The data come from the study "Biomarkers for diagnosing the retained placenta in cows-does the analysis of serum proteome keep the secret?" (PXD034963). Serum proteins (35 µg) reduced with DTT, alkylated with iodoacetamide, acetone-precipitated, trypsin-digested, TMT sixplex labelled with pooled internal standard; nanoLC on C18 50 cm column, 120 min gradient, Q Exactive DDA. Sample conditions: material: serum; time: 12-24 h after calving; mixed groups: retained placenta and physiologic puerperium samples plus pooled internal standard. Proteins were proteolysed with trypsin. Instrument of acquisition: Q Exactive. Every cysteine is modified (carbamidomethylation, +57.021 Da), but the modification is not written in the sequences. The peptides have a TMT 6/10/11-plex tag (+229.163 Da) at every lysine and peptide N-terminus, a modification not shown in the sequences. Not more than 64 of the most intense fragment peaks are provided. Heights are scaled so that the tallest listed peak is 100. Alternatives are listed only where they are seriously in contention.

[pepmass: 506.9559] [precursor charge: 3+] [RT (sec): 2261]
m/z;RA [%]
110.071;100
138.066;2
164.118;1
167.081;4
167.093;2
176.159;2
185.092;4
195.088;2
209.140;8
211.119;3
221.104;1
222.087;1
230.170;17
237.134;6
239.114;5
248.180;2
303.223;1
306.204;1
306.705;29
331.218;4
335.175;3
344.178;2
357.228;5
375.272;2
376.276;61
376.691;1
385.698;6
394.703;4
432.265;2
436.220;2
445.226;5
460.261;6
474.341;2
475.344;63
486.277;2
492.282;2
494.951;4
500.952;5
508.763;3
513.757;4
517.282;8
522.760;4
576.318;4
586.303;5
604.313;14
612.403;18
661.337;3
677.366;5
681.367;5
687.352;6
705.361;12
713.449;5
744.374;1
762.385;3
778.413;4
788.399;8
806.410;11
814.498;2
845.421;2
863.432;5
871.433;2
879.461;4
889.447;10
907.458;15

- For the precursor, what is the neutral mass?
  1517.846 Da, from (m/z − 1.00728) × 3.

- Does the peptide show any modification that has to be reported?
  No.

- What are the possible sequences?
  * TEGSTTTHVK [0.99]

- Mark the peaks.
    110.071 immonium H
  475.344 y2
  376.276 y1
  306.705 y3++
  612.403 y3
  230.170 cleaved tag
  907.458 b7
  604.313 b4
  705.361 b5
  806.410 b6
  889.447 b7-H2O
  517.282 b3
  209.140 int(HV-CO)
  788.399 b6-H2O
  687.352 b5-H2O
  237.134 int(HV)
  460.261 b2
  500.952 parent-H2O+++
  239.114 int(TH)
  713.449 y4
  357.228 y4++
  586.303 b4-H2O
  677.366 a5
  778.413 a6
  576.318 a4
  513.757 b8-H2O++
  522.760 b8++
  879.461 a7
  331.218 b1
  211.119 int(TH-CO)
  814.498 y5
  432.265 a2
  303.223 a1
  221.104 int(TH-H2O)

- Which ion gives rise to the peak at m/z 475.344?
  What appears at m/z 475.344 is y2, namely the last 2 residues (VK), charge 1+.